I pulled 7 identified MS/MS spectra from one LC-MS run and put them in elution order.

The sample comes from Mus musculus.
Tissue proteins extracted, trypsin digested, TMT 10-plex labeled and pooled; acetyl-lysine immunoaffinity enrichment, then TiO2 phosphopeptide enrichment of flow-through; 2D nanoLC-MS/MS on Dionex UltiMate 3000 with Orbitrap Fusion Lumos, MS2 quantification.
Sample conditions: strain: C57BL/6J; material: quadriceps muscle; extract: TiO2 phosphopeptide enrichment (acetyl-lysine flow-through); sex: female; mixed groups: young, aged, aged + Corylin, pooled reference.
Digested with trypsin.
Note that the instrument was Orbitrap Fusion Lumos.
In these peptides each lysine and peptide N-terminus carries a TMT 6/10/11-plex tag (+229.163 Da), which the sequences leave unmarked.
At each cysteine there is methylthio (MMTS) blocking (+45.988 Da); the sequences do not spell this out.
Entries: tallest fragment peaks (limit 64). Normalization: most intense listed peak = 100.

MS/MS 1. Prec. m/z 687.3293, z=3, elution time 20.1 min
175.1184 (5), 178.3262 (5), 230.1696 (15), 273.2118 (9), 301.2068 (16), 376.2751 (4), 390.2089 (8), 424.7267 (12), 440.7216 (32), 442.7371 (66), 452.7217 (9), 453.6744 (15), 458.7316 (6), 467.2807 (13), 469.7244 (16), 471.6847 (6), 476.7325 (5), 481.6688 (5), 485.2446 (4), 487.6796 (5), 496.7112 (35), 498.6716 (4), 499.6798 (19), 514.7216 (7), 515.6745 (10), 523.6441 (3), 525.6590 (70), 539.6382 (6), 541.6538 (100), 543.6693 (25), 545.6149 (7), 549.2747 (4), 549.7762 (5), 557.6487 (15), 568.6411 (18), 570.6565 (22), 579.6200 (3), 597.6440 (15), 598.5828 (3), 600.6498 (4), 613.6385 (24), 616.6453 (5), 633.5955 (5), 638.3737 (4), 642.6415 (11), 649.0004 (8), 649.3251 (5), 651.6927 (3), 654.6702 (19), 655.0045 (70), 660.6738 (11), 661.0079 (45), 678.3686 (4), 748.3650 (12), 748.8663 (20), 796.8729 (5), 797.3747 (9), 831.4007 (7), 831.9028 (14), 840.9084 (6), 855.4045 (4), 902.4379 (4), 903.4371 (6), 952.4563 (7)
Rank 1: APS[Phospho]PTAEQPPGRGDNTR
How sure: strong
Formula: C79[13C]4H136N26[15N]O32P
Fragment assignments: 175.1184 [y1] | 230.1696 [cleaved tag] | 273.2118 [a1] | 301.2068 [b1] | 390.2089 [y3] | 467.2807 [b3-H3PO4] | 476.7325 [y9-NH3++] | 485.2446 [y9++] | 549.2747 [y10++] | 549.7762 [y10++ M+1] | 654.6702 [prec-H3PO4+++] | 748.3650 [y14++] | 748.8663 [y14++ M+1] | 831.4007 [y16-H3PO4++] | 831.9028 [y16-H3PO4++ M+1] | 855.4045 [y8-NH3] | 952.4563 [y9-NH3]

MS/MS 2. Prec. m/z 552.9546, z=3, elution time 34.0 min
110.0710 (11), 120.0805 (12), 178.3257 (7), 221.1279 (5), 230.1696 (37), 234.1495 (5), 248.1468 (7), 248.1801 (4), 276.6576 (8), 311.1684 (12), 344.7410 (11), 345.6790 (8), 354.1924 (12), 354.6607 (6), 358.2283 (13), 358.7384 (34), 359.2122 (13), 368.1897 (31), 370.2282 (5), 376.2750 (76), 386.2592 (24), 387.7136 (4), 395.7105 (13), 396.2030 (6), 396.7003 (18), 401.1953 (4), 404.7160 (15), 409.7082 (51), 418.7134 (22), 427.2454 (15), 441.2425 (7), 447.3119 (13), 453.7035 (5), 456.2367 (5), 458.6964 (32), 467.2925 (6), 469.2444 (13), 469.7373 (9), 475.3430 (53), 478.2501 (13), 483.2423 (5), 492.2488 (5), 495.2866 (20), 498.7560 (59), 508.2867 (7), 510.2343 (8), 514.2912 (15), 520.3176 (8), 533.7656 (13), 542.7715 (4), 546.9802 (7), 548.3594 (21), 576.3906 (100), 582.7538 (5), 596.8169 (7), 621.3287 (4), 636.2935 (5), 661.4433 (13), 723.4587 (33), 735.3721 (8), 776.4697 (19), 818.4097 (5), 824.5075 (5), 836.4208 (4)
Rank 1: QHGS[Phospho]NTFTVK
How sure: very strong
Formula: C64[13C]8H116N17[15N]2O23P
Fragment assignments: 110.0710 [Imm-H] | 120.0805 [Imm-F] | 230.1696 [cleaved tag] | 248.1468 [b2++] | 276.6576 [b3++] | 311.1684 [b4-H3PO4++] | 358.2283 [b1] | 368.1897 [b5-H3PO4++] | 376.2750 [y1] | 418.7134 [b6-H3PO4++] | 458.6964 [b6-H2O++] | 467.2925 [a2] | 475.3430 [y2] | 492.2488 [b7-H3PO4++] | 495.2866 [b2] | 542.7715 [b8-H3PO4++] | 576.3906 [y3] | 582.7538 [b8-H2O++] | 621.3287 [b4-H3PO4] | 723.4587 [y4] | 735.3721 [b5-H3PO4] | 824.5075 [y5] | 836.4208 [b6-H3PO4]

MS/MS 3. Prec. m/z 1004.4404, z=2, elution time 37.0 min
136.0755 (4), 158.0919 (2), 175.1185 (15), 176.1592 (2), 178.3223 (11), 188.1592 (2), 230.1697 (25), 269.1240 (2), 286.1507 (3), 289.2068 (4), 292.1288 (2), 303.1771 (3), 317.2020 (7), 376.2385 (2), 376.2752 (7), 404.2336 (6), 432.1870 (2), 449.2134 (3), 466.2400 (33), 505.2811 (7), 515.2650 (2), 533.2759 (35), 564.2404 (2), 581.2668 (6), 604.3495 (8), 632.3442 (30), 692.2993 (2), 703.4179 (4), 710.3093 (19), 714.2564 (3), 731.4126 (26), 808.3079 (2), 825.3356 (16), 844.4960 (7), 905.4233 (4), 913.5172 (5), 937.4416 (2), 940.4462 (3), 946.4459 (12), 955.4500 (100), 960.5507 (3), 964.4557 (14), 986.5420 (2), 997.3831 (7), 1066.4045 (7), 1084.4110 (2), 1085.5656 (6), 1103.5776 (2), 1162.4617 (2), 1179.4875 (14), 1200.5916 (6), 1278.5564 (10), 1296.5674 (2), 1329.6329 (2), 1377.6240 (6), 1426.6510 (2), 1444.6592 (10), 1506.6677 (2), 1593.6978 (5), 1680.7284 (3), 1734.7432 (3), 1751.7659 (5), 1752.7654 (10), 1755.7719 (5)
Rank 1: SSEVVLS[Phospho]GDDEDYQR
How sure: very strong
Formula: C77[13C]4H128N20[15N]O36P
Fragment assignments: 136.0755 [Imm-Y] | 158.0919 [y1-NH3] | 175.1185 [y1] | 230.1697 [cleaved tag] | 286.1507 [y2-NH3] | 289.2068 [a1] | 292.1288 [internal YQ] | 303.1771 [y2] | 317.2020 [b1] | 376.2385 [a2] | 404.2336 [b2] | 449.2134 [y3-NH3] | 466.2400 [y3] | 505.2811 [a3] | 515.2650 [b3-H2O] | 533.2759 [b3] | 564.2404 [y4-NH3] | 581.2668 [y4] | 604.3495 [a4] | 632.3442 [b4] | 692.2993 [y5-H2O] | 703.4179 [a5] | 710.3093 [y5] | 731.4126 [b5] | 808.3079 [y6-NH3] | 825.3356 [y6] | 844.4960 [b6] | 913.5172 [b7-H3PO4] | 955.4500 [prec-H3PO4++] | 997.3831 [y8] | 1066.4045 [y9-H3PO4] | 1085.5656 [b9-H3PO4] | 1179.4875 [y10-H3PO4] | 1200.5916 [b10-H3PO4] | 1278.5564 [y11-H3PO4] | 1329.6329 [b11-H3PO4] | 1377.6240 [y12-H3PO4] | 1444.6592 [b12-H3PO4] | 1506.6677 [y13-H3PO4] | 1593.6978 [y14-H3PO4]

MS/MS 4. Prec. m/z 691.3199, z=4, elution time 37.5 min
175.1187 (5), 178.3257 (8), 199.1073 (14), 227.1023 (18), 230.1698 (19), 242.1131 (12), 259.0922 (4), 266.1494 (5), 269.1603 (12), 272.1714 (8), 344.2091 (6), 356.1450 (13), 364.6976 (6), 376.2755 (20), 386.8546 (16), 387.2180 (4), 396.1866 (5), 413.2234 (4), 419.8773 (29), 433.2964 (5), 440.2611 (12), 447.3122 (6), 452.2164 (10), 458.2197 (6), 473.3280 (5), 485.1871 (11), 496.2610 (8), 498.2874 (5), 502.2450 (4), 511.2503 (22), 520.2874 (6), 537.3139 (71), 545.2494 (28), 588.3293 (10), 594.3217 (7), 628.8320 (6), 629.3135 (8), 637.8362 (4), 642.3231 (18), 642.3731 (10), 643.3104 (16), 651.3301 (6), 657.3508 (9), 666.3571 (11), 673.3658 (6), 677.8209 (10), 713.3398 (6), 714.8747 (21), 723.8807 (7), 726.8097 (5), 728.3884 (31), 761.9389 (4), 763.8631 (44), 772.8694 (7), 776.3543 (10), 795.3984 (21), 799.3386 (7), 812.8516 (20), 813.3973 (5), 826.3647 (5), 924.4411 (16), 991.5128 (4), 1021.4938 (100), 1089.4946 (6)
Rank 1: RSDS[Phospho]APPS[Phospho]PVSATVPEEEPPAPR
How sure: strong
Formula: C109[13C]4H183N30[15N]O45P2
Fragment assignments: 175.1187 [y1] | 199.1073 [internal PE-CO] | 227.1023 [internal PE] | 230.1698 [cleaved tag] | 259.0922 [internal EE] | 266.1494 [internal APP] | 269.1603 [y5++] | 272.1714 [y2] | 356.1450 [internal PEE] | 364.6976 [b5-H3PO4++] | 413.2234 [b6-H3PO4++] | 440.2611 [y4] | 485.1871 [internal PEEE] | 502.2450 [y9-H2O++] | 511.2503 [y9++] | 520.2874 [y5-NH3] | 537.3139 [y5] | 545.2494 [b8-H3PO4++] | 588.3293 [b3] | 643.3104 [b10-H3PO4++] | 657.3508 [b4-H3PO4] | 666.3571 [y6] | 726.8097 [b11-H2O++] | 728.3884 [b5-H3PO4] | 772.8694 [b13-H3PO4++] | 795.3984 [y7] | 812.8516 [b13-H2O++] | 826.3647 [b5] | 924.4411 [y8] | 1021.4938 [y9] | 1089.4946 [b8-H3PO4]

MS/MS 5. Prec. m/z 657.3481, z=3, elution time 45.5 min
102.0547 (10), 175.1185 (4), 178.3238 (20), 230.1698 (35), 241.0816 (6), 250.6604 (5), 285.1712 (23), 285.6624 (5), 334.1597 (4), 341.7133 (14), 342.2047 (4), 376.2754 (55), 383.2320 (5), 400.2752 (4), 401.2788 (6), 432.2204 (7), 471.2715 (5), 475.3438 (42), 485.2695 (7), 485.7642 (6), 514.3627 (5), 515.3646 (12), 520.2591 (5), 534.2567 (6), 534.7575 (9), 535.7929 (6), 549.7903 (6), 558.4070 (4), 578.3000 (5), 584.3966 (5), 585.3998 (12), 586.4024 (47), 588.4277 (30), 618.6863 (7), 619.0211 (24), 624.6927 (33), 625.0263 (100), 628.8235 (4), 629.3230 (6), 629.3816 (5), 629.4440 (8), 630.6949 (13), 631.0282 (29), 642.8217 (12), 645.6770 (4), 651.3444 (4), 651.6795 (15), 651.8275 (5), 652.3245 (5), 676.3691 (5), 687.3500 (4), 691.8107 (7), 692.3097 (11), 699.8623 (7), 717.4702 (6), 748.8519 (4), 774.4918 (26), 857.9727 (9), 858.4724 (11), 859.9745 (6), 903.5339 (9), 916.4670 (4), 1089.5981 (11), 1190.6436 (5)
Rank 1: RNS[Phospho]LTGEEGELVK
How sure: very strong
Formula: C75[13C]8H143N20[15N]2O30P
Fragment assignments: 102.0547 [Imm-E] | 230.1698 [cleaved tag] | 250.6604 [b2++] | 285.1712 [b3-H3PO4++] | 334.1597 [b3++] | 341.7133 [b4-H3PO4++] | 342.2047 [internal ELV] | 376.2754 [y1] | 432.2204 [b5-H2O++] | 475.3438 [y2] | 485.2695 [b7-H3PO4++] | 534.2567 [b7++] | 549.7903 [b8-H3PO4++] | 578.3000 [b9-H3PO4++] | 588.4277 [y3] | 624.6927 [prec-H3PO4+++] | 642.8217 [b10-H3PO4++] | 651.3444 [prec-H2O+++] | 651.6795 [prec-NH3+++] | 691.8107 [b10++] | 692.3097 [b10++ M+1] | 717.4702 [y4] | 774.4918 [y5] | 903.5339 [y6] | 1089.5981 [y8] | 1190.6436 [y9]

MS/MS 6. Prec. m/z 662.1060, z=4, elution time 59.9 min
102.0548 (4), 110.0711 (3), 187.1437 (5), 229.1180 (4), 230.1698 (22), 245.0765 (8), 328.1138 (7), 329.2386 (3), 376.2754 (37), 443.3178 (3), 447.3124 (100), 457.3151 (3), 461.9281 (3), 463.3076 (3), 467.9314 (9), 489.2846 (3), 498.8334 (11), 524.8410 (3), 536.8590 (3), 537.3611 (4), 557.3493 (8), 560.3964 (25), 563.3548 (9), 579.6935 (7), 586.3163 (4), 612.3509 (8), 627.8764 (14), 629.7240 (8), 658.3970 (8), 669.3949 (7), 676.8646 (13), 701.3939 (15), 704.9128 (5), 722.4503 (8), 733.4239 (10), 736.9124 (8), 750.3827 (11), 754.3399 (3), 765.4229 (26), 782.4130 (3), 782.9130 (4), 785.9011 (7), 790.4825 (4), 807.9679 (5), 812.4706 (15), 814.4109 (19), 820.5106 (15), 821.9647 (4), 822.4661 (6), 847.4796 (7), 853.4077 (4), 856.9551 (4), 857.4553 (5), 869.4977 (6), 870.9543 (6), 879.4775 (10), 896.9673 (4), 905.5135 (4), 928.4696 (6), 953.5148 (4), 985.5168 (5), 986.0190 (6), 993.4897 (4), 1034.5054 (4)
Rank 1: VKNLT[Phospho]EEM[Oxidation]AGLDETIAK
How sure: very strong
Formula: C103[13C]12H197N23[15N]3O39PS
Fragment assignments: 102.0548 [Imm-E] | 229.1180 [internal LD] | 230.1698 [cleaved tag] | 245.0765 [internal DE] | 329.2386 [b1] | 376.2754 [y1] | 447.3124 [y2] | 457.3151 [b4++] | 498.8334 [b5-H3PO4++] | 560.3964 [y3] | 563.3548 [b6-H3PO4++] | 627.8764 [b7-H3PO4++] | 676.8646 [b7++] | 701.3939 [b8-H3PO4++] | 736.9124 [b9-H3PO4++] | 750.3827 [b8++] | 765.4229 [b10-H3PO4++] | 785.9011 [b9++] | 790.4825 [y5] | 814.4109 [b10++] | 821.9647 [b11-H3PO4++] | 822.4661 [b11-H3PO4++ M+1] | 870.9543 [b11++] | 879.4775 [b12-H3PO4++] | 905.5135 [y6] | 928.4696 [b12++] | 1034.5054 [b14-H2O++]

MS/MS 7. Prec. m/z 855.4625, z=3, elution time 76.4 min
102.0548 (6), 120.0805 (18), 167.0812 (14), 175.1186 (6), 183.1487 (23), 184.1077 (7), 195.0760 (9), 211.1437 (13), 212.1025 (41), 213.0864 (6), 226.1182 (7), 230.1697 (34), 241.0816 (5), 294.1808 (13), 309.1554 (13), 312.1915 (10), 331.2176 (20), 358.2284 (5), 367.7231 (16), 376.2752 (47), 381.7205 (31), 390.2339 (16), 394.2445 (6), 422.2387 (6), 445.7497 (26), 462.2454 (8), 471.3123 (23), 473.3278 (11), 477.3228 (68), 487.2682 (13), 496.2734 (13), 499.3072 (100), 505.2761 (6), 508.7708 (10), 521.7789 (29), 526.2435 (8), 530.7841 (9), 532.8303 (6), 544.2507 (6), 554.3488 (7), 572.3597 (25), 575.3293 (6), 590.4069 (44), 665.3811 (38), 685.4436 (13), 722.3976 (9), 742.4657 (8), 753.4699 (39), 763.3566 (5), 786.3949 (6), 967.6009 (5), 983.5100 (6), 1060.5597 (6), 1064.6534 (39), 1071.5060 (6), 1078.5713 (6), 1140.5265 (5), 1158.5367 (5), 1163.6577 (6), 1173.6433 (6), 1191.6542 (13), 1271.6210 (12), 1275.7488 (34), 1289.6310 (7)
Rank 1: TPAPS[Phospho]PQTSLPNPITYLTK
How sure: very strong
Formula: C108[13C]8H189N24[15N]2O36P
Fragment assignments: 183.1487 [internal LP-CO] | 184.1077 [internal PN-CO] | 211.1437 [internal LP] | 212.1025 [internal PN] | 226.1182 [internal PQ] | 230.1697 [cleaved tag] | 294.1808 [internal PIT-H2O] | 309.1554 [internal PNP] | 312.1915 [internal PIT] | 331.2176 [b1] | 376.2752 [y1] | 422.2387 [internal LPNP] | 471.3123 [a3] | 477.3228 [y2] | 499.3072 [b3] | 532.8303 [y7++] | 590.4069 [y3] | 665.3811 [b5-H3PO4] | 753.4699 [y4] | 763.3566 [b5] | 967.6009 [y6] | 1064.6534 [y7] | 1071.5060 [b8-H2O] | 1078.5713 [b9-H3PO4] | 1158.5367 [b9-H2O] | 1191.6542 [b10-H3PO4] | 1271.6210 [b10-H2O] | 1275.7488 [y9] | 1289.6310 [b10]